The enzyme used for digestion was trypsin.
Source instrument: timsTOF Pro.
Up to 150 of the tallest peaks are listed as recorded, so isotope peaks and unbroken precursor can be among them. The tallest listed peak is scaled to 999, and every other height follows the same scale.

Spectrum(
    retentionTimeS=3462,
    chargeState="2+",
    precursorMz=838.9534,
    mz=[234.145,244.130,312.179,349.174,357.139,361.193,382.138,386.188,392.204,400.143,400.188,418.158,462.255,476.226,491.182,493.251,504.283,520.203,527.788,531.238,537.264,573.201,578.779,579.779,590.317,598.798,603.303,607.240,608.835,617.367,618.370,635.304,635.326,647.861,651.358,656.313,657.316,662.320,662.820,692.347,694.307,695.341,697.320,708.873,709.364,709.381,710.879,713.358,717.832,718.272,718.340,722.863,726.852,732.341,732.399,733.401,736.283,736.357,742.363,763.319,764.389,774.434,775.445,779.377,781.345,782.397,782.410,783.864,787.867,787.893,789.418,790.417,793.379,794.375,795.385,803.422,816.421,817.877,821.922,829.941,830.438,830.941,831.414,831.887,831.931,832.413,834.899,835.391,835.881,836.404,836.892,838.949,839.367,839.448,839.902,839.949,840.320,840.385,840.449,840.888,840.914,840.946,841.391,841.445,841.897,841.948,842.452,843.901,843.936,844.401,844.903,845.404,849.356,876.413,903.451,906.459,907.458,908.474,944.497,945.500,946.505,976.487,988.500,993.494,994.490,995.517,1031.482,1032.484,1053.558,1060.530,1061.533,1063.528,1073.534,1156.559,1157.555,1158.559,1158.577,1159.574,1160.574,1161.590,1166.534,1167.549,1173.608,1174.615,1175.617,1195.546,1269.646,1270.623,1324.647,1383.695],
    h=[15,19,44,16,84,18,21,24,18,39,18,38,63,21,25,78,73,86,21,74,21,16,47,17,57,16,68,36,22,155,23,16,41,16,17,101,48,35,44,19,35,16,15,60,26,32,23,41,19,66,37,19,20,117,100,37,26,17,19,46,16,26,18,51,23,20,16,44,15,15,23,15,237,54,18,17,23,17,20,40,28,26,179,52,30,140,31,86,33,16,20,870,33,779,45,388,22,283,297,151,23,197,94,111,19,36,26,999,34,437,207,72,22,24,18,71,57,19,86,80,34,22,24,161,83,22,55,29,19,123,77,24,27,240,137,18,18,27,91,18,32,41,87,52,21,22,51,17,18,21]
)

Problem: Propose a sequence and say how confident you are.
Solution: LFDKIDGNALQLDSK (prob. 99%)

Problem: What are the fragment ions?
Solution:
234.145,y2
349.174,y3
462.255,y4
590.317,y5
774.434,y7
1060.530,y10
1173.608,y11
651.358,y12++
708.873,y13++
782.397,y14++
504.283,b4
617.367,b5
732.399,b6
789.418,b7
903.451,b8
829.941,precursor-H2O++
838.949,precursor++
618.370,b5 13C
709.381,y13++ 13C
733.401,b6 13C
790.417,b7 13C
830.438,precursor-H2O++ 13C
830.941,precursor-H2O++ 13C2
839.448,precursor++ 13C
839.949,precursor++ 13C2
840.449,precursor++ 13C3
1061.533,y10 13C
1174.615,y11 13C
1175.617,y11 13C2

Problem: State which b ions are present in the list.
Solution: b4, b5, b6, b7 and b8.

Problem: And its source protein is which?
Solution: Acyl carrier protein (EDS130_LOCUS13796, A0A814QK34, Adineta ricciae), residues 75 to 89; number of other genes with the same peptide: 2.

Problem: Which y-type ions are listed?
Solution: y2, y3, y4, y5, y7, y10, y11, y12, y13 and y14.

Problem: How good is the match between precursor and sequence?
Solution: Theory gives m/z 838.9463; the error is then +8.4 ppm.